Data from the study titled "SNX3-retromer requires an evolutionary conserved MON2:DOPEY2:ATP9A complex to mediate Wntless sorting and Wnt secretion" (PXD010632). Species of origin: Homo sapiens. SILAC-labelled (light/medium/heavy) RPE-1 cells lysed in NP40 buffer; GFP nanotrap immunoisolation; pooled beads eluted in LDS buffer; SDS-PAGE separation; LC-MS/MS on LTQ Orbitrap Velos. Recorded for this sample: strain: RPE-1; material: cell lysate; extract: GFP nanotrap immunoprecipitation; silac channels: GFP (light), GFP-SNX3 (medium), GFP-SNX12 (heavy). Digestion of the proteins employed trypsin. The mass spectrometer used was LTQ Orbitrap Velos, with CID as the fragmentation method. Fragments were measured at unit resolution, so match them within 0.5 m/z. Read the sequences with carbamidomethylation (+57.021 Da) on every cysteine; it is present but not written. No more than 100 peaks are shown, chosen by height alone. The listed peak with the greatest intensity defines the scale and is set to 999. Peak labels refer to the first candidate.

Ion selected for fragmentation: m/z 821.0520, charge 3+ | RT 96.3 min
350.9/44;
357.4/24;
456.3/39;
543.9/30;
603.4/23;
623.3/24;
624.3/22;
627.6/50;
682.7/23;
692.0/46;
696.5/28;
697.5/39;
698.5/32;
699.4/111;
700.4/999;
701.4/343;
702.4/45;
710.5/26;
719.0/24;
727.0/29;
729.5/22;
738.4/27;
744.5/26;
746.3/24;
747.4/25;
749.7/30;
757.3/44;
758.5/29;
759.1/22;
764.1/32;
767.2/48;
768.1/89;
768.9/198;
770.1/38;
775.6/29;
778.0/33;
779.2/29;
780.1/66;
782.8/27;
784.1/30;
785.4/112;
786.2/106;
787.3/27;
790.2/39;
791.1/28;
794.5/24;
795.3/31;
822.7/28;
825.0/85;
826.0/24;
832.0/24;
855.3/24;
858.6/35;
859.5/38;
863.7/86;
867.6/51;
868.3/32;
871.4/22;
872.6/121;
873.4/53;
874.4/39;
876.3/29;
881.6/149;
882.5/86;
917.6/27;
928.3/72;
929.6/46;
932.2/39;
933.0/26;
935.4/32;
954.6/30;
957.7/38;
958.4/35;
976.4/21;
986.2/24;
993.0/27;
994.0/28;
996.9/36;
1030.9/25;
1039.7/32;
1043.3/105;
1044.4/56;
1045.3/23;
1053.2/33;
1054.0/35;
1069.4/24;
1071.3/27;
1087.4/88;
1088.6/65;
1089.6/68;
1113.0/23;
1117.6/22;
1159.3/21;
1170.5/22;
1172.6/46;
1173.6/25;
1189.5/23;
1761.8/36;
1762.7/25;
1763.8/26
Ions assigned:
m/z 603.4: y5
m/z 700.4: y6
m/z 701.4: y6 M+1
m/z 767.2: b13++
m/z 825.0: b14++
m/z 872.6: b15-H2O++
m/z 881.6: b15++
m/z 928.3: y8
m/z 1043.3: y9 or y18++
m/z 1069.4: b9-H2O
m/z 1087.4: b9
Possible identities:
  LVYQHDDSETTEDDIPFVATR[Label:13C(6)15N(4)]	near certain, 99%
Modifications: a heavy SILAC label on R21
Chemical formula: C100[13C]6H159N23[15N]4O40
Calculated mass: 2460.1320 Da
Precursor mass error: +0.9 ppm
From protein: Chondroitin sulfate proteoglycan 4 (CSPG4, Q6UVK1)
Protein positions: 970-990
Organism: Homo sapiens
Precursor neutral mass: 2460.134 Da
Order not shown by the fragments: L1-E9, T10-D13, F17-R21